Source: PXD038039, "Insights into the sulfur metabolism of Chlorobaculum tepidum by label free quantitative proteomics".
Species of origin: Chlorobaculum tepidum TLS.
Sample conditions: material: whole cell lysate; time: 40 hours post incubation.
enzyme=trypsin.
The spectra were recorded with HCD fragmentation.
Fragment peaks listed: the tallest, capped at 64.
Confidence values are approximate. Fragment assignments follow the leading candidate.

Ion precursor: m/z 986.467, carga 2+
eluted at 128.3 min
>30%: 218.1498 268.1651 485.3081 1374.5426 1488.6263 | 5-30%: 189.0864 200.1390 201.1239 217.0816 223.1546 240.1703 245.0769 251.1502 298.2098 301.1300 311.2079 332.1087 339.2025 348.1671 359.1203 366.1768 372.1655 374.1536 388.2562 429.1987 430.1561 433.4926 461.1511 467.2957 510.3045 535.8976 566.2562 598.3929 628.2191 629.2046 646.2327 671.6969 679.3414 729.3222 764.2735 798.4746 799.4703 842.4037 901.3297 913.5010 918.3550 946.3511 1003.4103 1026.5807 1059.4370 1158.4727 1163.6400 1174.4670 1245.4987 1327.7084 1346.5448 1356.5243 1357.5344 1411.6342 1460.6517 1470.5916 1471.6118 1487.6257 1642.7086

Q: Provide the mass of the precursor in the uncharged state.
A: M = (m/z − 1.00728) × 2 = 1970.919 Da.

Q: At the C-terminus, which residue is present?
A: Lysine (K).

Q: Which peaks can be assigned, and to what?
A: y2+ +AK (218.1498), y4+ +GI (388.2562), y5+ +P (485.3081), y6+ +L (598.3929), y8+ +AE (798.4746), y9+ +D (913.5010), y10+ +L (1026.5807), y11+ +H (1163.6400), b2+ +SE (217.0816), b3+ +D (332.1087), b4+ +E (461.1511), b6+ +NA (646.2327), b8+ +YH (946.3511), b9+ +L (1059.4370), b10+ +D (1174.4670), b11+ +A (1245.4987), b12+ +E (1374.5426), b13+ +L (1487.6257), y2-H2O+ (200.1390), y2-NH3+ (201.1239), b6-H2O+ (628.2191), b6-NH3+ (629.2046), b12-H2O+ (1356.5243), b13-NH3+ (1470.5916), a2+ (189.0864), a8+ (918.3550), a12+ (1346.5448), internal-HL-CO (223.1546), internal-ED (245.0769), internal-HL (251.1502), internal-LPG (268.1651), internal-YH (301.1300), internal-PGIA (339.2025), internal-DEN (359.1203), internal-HLD (366.1768), internal-AYH (372.1655), internal-LDAE (429.1987), internal-DENA (430.1561), b12-H2O+ iso1 (1357.5344), b13+ iso1 (1488.6263)

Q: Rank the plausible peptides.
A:
- SEDENAYHLDAELPGIAK	0.99

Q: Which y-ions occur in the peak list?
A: y2, y4, y5, y6, y8, y9, y10 and y11.

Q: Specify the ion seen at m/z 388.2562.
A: The ion at m/z 388.2562 is y4+, corresponding to the last 4 residues (GIAK), charge 1+.

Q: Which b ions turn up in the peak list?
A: b2, b3, b4, b6, b8, b9, b10, b11, b12 and b13.

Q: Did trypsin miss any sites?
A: Zero missed sites.